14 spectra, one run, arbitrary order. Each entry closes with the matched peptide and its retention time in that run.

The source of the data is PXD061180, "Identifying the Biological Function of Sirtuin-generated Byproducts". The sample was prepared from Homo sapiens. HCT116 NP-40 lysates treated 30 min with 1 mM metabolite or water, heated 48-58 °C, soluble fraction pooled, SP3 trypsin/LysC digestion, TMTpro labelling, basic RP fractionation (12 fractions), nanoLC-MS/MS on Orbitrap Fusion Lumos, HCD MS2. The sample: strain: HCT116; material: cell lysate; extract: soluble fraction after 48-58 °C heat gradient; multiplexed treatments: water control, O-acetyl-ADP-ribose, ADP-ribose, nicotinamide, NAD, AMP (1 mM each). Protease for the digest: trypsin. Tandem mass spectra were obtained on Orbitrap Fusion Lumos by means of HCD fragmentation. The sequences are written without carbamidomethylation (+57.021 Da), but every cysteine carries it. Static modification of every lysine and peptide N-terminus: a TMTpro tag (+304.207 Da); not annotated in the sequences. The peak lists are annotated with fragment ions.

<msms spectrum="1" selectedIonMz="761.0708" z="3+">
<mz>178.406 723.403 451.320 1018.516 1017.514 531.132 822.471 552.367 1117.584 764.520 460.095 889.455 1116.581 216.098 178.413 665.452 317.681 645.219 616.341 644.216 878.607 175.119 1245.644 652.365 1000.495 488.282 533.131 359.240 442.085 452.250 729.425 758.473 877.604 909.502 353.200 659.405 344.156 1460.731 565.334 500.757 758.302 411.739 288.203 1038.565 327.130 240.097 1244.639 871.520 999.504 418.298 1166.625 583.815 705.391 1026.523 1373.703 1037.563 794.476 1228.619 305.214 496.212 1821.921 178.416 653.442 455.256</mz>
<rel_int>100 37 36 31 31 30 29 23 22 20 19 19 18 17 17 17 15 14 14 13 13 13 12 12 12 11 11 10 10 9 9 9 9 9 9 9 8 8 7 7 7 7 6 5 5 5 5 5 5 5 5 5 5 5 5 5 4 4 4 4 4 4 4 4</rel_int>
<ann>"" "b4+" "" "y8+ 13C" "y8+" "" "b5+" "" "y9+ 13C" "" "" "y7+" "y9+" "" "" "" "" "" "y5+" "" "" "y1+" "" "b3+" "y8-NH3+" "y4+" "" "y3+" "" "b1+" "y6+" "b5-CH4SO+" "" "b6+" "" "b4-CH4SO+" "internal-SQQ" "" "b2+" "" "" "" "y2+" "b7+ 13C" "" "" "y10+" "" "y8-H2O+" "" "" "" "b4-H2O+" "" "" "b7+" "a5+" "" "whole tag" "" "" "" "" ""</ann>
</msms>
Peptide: M(ox)LSAVSQQVQCIQEALR
Confidence: high
RT (min): 79.6

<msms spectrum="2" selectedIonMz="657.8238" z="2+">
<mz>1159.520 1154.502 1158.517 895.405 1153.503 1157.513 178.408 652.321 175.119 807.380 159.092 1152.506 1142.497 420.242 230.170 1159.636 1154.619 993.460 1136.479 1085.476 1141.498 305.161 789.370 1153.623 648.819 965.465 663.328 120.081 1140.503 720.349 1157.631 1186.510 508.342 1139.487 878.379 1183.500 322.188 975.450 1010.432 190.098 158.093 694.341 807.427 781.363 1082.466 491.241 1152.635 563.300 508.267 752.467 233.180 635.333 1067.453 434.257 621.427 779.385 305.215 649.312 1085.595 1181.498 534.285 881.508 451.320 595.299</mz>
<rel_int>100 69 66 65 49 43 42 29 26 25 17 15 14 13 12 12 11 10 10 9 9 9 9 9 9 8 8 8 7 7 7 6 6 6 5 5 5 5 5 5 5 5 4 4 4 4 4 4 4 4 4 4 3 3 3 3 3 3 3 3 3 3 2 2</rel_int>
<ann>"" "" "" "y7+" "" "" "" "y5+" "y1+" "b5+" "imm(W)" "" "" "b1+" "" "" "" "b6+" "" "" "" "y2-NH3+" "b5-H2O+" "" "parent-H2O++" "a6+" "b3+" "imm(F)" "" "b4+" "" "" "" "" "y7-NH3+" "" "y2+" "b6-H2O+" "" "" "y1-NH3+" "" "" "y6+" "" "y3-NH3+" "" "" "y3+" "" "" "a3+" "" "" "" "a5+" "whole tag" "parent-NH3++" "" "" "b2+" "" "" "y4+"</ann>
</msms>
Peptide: DNEGSWFR
Confidence: high
RT (min): 22.5

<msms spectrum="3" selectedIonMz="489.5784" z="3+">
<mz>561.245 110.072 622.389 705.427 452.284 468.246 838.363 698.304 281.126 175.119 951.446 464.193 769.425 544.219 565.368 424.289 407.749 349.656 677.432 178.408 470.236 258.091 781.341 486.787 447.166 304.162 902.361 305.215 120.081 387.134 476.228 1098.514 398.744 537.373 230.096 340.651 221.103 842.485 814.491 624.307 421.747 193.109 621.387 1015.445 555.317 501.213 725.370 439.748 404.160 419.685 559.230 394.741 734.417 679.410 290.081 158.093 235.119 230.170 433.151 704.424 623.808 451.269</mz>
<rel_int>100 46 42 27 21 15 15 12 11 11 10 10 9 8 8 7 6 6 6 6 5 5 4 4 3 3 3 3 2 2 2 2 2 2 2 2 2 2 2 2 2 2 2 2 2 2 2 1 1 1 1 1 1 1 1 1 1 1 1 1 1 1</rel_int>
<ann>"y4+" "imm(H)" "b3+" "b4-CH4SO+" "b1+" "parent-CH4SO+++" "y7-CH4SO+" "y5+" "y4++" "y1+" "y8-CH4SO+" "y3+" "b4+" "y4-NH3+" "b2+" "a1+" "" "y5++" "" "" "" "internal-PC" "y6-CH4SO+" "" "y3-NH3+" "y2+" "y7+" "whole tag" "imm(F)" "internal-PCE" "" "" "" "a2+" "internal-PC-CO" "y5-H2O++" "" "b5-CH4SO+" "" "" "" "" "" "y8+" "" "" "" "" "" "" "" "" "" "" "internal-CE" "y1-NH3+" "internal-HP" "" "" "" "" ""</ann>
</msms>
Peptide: FLGM(ox)HPCER
Confidence: high
RT (min): 14.5

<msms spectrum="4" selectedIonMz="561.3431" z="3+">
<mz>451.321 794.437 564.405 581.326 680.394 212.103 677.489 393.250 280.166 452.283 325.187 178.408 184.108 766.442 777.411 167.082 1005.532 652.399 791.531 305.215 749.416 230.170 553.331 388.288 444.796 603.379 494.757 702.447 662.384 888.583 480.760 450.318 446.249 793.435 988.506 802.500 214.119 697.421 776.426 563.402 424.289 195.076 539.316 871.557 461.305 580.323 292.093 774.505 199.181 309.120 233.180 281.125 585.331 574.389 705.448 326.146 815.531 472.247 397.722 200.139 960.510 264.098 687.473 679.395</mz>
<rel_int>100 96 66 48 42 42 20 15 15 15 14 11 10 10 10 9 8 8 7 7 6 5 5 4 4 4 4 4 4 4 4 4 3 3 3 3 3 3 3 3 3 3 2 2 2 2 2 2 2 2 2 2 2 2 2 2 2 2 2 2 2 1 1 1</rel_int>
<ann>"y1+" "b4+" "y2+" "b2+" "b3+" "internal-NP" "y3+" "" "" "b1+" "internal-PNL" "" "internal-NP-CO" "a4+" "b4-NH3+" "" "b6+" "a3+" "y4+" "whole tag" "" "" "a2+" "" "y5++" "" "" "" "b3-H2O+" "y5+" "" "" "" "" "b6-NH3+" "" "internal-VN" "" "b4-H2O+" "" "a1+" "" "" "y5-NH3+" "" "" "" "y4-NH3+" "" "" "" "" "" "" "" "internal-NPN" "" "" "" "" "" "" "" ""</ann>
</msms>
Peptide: FEVNPNLIK
Confidence: high
RT (min): 66.5

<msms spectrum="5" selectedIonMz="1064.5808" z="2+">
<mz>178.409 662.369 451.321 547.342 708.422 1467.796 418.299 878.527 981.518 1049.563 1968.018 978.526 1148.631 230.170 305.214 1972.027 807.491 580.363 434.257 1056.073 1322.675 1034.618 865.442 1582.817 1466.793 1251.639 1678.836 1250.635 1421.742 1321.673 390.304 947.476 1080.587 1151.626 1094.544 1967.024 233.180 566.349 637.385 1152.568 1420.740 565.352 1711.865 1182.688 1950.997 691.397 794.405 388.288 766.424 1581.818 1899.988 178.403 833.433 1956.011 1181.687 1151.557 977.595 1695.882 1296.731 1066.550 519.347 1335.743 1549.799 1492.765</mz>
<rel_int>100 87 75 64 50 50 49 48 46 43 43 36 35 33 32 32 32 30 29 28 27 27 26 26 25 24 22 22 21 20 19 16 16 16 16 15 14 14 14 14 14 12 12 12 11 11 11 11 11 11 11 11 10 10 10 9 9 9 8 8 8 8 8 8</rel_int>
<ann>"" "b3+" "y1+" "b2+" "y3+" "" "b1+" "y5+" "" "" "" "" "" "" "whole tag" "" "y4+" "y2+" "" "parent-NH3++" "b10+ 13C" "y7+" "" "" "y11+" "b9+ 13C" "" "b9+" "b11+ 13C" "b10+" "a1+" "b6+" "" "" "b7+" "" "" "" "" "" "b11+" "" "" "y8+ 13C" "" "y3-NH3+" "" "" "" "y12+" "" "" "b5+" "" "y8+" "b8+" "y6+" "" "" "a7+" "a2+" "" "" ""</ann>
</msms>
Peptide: IEDGNNFGVAVQEK
Confidence: high
RT (min): 41.8

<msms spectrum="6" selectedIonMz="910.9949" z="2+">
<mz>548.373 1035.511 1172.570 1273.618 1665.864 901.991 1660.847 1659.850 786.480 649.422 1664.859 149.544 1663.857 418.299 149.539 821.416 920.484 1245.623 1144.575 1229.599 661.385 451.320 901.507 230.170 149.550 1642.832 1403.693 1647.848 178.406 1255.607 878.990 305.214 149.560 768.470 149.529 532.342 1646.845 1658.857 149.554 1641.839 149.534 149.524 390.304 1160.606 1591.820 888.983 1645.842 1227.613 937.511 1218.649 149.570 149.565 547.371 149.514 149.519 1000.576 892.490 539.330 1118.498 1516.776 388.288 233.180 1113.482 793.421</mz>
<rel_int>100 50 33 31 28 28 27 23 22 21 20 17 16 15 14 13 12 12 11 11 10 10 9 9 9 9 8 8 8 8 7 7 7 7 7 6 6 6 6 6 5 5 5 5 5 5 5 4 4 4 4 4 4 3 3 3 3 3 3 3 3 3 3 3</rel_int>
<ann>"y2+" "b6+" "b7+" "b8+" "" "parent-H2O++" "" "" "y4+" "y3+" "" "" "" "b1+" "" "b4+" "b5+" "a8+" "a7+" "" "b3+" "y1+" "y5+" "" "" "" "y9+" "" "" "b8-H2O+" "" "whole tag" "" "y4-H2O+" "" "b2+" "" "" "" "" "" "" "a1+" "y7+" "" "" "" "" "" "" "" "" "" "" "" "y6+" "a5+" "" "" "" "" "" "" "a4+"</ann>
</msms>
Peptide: LNECVDHTPK
Confidence: high
RT (min): 15.3

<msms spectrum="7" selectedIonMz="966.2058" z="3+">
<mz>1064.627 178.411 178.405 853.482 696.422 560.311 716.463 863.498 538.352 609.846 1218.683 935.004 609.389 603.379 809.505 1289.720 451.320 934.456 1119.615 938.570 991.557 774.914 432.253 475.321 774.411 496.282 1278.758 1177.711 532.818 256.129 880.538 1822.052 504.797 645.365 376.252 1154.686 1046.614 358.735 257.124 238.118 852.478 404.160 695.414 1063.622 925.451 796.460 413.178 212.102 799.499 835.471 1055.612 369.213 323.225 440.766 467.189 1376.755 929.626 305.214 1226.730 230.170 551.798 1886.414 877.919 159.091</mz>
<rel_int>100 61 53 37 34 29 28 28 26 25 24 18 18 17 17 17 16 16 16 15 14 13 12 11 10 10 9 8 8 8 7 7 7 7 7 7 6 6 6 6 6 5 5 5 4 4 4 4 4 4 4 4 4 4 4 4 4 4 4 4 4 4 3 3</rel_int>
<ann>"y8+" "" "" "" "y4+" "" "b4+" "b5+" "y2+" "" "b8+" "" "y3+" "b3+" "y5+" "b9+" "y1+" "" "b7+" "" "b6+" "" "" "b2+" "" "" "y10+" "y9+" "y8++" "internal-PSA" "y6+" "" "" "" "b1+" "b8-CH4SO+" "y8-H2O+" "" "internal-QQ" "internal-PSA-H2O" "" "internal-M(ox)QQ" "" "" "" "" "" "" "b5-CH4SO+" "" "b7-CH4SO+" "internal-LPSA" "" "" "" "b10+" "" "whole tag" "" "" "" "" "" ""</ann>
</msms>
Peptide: AVQLM(ox)QQVASNGATLPSALSASK
Confidence: high
RT (min): 63.2

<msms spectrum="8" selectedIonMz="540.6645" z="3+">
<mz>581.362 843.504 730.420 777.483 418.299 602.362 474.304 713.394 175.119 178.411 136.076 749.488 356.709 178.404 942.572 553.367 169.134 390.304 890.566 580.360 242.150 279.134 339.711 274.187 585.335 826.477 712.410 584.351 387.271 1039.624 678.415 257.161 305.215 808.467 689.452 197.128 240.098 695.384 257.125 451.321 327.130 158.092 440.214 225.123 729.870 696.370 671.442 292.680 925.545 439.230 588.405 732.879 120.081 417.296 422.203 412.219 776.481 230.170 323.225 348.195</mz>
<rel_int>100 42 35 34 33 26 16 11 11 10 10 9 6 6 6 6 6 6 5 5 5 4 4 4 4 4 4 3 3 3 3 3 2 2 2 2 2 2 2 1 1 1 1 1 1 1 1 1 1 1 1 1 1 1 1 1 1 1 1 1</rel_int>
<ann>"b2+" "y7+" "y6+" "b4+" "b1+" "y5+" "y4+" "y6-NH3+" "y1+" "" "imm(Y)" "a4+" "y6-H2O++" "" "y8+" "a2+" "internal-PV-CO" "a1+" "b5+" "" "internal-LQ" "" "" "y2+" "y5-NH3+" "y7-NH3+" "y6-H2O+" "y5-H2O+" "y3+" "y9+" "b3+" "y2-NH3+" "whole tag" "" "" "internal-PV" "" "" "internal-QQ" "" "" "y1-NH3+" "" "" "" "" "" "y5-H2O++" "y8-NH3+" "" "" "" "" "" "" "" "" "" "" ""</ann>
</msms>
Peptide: LYPVLQQSLVR
Confidence: high
RT (min): 72.2

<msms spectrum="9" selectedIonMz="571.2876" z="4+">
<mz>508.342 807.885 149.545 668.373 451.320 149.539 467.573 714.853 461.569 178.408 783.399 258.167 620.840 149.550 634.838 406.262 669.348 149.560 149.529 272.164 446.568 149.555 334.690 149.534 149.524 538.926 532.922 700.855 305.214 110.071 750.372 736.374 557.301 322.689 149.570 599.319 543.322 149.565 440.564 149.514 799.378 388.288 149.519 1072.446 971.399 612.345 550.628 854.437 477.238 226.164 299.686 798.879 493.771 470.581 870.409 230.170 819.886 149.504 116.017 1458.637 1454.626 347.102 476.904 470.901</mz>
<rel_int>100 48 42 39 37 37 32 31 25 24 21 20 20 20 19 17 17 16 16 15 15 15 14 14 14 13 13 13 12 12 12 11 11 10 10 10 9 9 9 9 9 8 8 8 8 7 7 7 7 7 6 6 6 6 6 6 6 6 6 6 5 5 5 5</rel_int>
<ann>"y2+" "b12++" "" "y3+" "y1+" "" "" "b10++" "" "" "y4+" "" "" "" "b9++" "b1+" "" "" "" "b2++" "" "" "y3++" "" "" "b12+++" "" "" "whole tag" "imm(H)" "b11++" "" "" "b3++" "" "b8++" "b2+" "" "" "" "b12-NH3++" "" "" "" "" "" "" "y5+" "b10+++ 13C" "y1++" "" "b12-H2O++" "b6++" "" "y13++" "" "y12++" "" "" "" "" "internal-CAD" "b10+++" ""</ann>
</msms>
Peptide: THTGERPNACADCGK
Confidence: high
RT (min): 9.1

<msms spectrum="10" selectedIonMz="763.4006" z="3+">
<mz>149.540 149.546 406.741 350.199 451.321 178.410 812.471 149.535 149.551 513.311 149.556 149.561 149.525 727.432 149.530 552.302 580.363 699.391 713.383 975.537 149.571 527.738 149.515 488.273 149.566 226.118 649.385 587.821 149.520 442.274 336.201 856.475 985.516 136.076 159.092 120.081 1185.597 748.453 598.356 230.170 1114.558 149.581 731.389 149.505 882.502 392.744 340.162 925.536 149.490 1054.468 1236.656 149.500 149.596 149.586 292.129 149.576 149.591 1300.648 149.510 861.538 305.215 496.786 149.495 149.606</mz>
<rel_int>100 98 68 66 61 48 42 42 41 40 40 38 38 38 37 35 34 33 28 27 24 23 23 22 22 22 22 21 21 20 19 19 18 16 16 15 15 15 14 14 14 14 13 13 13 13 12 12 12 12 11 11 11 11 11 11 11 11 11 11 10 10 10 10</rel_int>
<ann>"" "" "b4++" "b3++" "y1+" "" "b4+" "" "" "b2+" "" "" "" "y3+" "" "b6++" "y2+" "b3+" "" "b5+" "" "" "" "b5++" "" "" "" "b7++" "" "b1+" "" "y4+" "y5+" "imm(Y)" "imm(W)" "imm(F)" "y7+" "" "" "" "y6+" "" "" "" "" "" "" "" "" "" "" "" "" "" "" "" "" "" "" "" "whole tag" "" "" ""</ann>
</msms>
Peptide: HAWLYQAEEEFEK
Confidence: high
RT (min): 56.0

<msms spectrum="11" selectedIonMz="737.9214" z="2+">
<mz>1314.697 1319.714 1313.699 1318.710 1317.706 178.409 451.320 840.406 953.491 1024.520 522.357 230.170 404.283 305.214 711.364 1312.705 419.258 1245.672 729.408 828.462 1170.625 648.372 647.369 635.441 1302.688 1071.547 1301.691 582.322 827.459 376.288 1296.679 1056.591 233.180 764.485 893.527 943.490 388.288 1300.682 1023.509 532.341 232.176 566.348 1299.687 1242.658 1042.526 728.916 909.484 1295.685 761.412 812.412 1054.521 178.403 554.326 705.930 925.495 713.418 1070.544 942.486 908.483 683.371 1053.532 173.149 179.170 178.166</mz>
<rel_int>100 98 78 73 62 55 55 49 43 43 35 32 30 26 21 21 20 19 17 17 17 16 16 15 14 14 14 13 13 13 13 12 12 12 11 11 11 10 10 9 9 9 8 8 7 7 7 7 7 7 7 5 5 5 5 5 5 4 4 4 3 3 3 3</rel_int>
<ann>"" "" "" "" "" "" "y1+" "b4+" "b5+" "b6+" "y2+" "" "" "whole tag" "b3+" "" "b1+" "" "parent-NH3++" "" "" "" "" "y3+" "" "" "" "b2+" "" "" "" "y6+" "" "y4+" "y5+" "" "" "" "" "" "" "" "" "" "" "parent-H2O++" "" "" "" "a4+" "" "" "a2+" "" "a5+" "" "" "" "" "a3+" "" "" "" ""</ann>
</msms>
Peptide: NYEEIAK
Confidence: high
RT (min): 19.8

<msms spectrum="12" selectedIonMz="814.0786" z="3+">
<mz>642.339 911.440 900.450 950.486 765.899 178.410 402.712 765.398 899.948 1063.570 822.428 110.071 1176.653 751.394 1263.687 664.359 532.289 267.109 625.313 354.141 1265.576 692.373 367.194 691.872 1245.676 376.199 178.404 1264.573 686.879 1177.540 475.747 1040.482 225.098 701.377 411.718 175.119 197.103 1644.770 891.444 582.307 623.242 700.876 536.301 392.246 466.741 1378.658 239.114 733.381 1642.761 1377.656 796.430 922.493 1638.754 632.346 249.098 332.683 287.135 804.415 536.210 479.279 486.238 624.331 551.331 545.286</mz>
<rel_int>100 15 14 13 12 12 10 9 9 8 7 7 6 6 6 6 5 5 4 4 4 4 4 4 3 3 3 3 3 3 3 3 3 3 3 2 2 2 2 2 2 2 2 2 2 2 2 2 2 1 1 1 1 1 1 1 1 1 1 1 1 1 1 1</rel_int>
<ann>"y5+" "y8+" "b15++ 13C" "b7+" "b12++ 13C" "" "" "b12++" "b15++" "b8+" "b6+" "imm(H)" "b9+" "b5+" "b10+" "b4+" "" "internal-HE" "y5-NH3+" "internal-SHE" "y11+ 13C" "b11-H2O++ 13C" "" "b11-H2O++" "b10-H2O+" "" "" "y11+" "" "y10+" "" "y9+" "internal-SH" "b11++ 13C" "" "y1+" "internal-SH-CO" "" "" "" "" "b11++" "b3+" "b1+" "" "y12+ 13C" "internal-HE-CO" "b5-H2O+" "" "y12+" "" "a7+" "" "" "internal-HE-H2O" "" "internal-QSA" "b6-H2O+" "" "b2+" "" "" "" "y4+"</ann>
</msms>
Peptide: SSGQSAQLLSHEPGDPPCLR
Confidence: high
RT (min): 24.5

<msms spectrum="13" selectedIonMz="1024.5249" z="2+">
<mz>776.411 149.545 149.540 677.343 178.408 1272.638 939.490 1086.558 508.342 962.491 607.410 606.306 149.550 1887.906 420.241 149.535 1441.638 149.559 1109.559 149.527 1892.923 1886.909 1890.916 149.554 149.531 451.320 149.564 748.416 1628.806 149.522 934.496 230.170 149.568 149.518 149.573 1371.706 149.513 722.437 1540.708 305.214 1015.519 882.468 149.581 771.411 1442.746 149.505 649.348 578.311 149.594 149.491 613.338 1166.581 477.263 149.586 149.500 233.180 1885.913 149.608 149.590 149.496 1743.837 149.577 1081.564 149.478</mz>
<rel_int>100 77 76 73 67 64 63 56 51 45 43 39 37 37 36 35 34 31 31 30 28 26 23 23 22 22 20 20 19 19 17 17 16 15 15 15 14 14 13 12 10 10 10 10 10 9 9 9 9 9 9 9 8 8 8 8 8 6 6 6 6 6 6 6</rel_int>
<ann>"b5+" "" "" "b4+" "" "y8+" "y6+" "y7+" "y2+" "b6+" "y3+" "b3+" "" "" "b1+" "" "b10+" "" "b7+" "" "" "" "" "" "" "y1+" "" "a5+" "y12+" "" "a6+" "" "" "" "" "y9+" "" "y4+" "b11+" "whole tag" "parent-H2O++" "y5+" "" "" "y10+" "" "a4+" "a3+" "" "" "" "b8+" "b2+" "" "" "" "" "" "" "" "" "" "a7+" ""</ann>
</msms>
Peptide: DGEAVWFGCDVGK
Confidence: high
RT (min): 53.4

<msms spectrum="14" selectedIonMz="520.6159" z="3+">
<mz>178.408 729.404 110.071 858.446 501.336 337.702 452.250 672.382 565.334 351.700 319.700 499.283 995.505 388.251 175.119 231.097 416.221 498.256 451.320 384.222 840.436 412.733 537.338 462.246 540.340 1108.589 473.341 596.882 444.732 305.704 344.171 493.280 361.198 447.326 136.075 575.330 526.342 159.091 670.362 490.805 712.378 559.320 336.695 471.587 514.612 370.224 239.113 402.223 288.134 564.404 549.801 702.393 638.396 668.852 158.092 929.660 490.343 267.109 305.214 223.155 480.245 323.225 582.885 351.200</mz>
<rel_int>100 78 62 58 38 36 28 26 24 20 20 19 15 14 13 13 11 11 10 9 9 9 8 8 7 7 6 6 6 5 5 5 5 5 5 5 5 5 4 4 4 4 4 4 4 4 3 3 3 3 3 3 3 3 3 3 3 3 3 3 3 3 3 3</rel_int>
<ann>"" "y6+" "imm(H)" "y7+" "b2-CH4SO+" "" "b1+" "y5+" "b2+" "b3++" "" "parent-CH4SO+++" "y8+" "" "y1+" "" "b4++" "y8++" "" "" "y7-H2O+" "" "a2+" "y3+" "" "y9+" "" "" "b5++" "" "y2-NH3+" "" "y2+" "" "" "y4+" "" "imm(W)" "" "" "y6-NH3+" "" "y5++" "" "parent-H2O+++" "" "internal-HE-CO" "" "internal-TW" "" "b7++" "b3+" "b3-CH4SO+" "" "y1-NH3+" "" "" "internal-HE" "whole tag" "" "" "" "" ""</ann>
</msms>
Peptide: M(ox)IHEGPLTWR
Confidence: high
RT (min): 24.4